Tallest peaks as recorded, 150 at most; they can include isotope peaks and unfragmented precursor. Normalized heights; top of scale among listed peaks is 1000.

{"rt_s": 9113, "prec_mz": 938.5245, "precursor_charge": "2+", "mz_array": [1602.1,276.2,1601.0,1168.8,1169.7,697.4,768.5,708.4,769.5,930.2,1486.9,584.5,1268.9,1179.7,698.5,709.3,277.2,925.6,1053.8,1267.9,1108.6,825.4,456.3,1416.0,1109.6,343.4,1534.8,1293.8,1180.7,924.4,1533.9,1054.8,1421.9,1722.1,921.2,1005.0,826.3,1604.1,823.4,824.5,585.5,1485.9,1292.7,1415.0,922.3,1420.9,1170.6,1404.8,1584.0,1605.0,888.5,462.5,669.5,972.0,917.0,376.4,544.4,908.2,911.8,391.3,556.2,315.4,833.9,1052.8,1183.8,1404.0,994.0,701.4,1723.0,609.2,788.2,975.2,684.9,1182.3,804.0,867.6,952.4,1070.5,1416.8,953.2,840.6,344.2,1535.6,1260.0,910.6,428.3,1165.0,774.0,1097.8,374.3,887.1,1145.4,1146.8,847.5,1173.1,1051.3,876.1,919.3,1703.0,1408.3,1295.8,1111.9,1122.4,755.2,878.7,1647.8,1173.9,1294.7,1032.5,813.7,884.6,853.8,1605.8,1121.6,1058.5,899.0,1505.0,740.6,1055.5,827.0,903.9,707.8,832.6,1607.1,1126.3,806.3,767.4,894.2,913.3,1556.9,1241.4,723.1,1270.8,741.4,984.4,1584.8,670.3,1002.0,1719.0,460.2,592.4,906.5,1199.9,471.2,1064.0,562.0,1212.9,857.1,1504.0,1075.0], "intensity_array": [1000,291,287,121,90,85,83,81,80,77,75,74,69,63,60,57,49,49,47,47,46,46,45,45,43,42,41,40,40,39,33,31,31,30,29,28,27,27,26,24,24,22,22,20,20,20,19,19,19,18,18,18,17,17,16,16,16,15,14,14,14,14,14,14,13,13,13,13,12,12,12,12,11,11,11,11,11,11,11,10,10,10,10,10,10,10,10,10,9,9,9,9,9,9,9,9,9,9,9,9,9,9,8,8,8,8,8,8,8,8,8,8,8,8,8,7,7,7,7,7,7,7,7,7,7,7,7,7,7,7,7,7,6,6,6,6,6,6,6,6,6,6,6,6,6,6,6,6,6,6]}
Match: [+229.1629]-LLQLAGVEDVFAN[+0.9840]TR
Chance of being right: 0.99
PTMs: a TMT 6/10/11-plex tag on the N-terminus and deamidation on N13; Chemical formula: C81[13C]4H139N20[15N]O26; Theoretical neutral mass: 1875.0305 Da; Intensity explained: 35%; Backbone bonds with an ion: 11 of 14; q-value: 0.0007; Source protein: Small ribosomal subunit protein uS5 (PAPYR_3438, A0ABQ9YN29); Location: 204-218; Organism: Paratrimastix pyriformis; Order not fixed by the main ion series: G6-E8, T14-R15
Annotation: 276.2: y2, 343.4: b1, 456.3: b2, 584.5: b3, 585.5: b3 iso1, 697.4: b4, 708.4: y6, 768.5: b5, 823.4: y7, 1053.8: b8, 1054.8: b8 iso1, 1108.6: y10, 1168.8: b9, 1169.7: b9 iso1, 1179.7: y11, 1180.7: y11 iso1, 1267.9: b10, 1292.7: y12, 1415.0: b11, 1485.9: b12, 1533.9: y14, 1601.0: b13

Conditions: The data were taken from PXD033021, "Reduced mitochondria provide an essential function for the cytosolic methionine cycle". Sampled organism(s): Paratrimastix pyriformis. Sample conditions: material: cells; tmt channels: differential centrifugation subcellular fractions (LOPIT). The sample was digested using trypsin. These are CID spectra acquired on Orbitrap Fusion. Fragments were measured at unit resolution, so match them within 0.5 m/z.